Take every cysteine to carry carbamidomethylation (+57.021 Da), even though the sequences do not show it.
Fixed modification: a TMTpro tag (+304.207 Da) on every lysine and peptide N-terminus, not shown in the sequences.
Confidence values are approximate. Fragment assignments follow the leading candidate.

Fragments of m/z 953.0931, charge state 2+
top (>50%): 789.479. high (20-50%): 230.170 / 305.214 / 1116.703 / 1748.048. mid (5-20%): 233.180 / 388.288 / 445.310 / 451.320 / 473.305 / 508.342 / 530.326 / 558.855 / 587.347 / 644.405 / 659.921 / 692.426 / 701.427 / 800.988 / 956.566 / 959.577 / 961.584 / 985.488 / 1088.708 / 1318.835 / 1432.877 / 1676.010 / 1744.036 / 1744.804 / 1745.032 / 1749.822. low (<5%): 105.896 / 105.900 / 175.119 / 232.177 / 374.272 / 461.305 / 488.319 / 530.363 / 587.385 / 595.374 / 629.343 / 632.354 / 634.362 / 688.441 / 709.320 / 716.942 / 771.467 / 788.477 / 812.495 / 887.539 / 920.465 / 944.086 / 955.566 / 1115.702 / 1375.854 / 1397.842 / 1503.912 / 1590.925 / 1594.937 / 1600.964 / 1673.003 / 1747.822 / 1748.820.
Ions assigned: y1 at 451.320, y2 at 508.342, y3 at 595.374, y4 at 692.426, y5 at 789.479, y7 at 1318.835, y7 2+ at 659.921, y8 at 1375.854, y9 at 1432.877, y9 2+ at 716.942, y10 at 1503.912, b2 at 473.305, b3 at 530.326, b4 at 587.347, b6 at 1116.703, b6 2+ at 558.855, b9 at 1397.842, y5-H2O at 771.467, a1 at 374.272, a2 at 445.310, a6 at 1088.708, precursor-H2O 2+ at 944.086, int. PK at 530.363, int. GPK at 587.385, int. GGPK at 644.405, cleaved tag at 305.214
Candidate: PAGGPKPPSGK
Confidence: near certain, 99%
Mods: only the fixed ones; Bond coverage: 9 of 10; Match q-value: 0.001; From protein: T-complex protein 1 subunit theta (CCT8, P50990); Location: 529-539; Protein's organism: Homo sapiens; Precursor neutral mass: 1904.172 Da; Residues the ladder does not order: P5-K6

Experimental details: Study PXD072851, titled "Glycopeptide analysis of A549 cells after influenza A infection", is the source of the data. Sample conditions: organism: Homo sapiens; influenza A virus; strain: A549; material: cells; fraction: F13. Peptides were produced with trypsin as the protease. Dissociation method: HCD.